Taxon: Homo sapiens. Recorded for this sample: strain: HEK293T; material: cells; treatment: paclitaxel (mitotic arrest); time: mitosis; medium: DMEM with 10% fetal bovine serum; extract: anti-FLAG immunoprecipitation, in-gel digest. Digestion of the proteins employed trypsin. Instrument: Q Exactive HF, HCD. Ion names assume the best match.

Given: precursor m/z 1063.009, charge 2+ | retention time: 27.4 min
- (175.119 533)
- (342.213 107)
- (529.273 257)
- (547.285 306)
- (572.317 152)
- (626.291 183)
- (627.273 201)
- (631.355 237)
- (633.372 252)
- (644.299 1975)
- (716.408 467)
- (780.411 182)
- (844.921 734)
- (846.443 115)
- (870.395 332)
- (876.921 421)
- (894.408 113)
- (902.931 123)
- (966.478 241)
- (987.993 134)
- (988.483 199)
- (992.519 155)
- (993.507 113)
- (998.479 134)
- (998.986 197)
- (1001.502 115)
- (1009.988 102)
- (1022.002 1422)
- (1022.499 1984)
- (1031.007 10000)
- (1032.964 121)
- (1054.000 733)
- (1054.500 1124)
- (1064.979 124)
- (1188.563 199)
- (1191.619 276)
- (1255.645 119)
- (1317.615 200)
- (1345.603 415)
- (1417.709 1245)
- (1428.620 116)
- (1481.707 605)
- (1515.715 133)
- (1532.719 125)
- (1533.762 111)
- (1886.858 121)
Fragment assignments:
- y1, 175.119
- y5, 633.372
- y6, 780.411
- y12, 1481.707
- y14^2, 876.921
- y16^2, 998.479
- b4, 529.273
- b5, 644.299
- b7, 870.395
- b11, 1345.603
- y6-CH4SO, 716.408
- y8-CH4SO, 992.519
- y10-CH4SO, 1191.619
- y12-CH4SO, 1417.709
- y14-CH4SO^2, 844.921
- y16-CH4SO^2, 966.478
- b5-H2O, 626.291
- b5-NH3, 627.273
- a11, 1317.615
- p-CH4SO^2, 1031.007
- p-H2O^2, 1054.000
- p-NH3^2, 1054.500
- y16^2 M+1, 998.986
Potential peptides:
1. EKDRDPEAQFEM(+15.99)PYVVR, 99%
PTMs: oxidation on M12; Elemental formula: C92H141N25O31S; Intensity explained: 77%; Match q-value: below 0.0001; Protein match: Protein arginine N-methyltransferase 5 (PRMT5, O14744); Protein positions: 489-505; Neutral mass: 2124.003 Da; Residues whose order the peaks leave open: K2-D3, P6-E7, A8-E11, P13-V16